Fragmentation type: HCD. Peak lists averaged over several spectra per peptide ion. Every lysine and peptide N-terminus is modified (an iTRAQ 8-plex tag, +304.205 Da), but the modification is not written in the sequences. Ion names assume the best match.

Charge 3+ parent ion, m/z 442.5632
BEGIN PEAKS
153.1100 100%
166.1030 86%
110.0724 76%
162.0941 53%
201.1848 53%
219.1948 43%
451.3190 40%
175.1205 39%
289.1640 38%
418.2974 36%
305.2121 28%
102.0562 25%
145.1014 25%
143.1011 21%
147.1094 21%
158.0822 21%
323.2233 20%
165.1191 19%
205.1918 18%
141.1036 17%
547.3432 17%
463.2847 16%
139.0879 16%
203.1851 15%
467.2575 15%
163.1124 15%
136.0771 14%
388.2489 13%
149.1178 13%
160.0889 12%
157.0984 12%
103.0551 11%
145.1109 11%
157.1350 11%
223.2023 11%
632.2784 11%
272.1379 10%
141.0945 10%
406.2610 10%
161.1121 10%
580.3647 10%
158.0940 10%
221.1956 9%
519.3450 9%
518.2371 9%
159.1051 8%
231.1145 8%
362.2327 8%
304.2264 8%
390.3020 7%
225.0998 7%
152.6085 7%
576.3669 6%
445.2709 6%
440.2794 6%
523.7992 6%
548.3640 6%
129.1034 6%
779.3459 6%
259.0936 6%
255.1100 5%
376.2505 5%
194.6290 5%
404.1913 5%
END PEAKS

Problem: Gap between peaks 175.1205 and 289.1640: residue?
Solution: Gap of 114.0435 observed, consistent with residue mass 114.0429 for asparagine (N).

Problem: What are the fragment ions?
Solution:
175.1205  y1 +R
289.1640  y2 +N
404.1913  y3 +D
518.2371  y4 +N
632.2784  y5 +N
779.3459  y6 +F
418.2974  b1 +L
547.3432  b2 +E
158.0940  y1-17
272.1379  y2-17
390.3020  a1
519.3450  a2
102.0562  imm(E)
305.2121  cleaved tag

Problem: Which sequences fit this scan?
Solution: LEFNNDNR
Confidence: 99%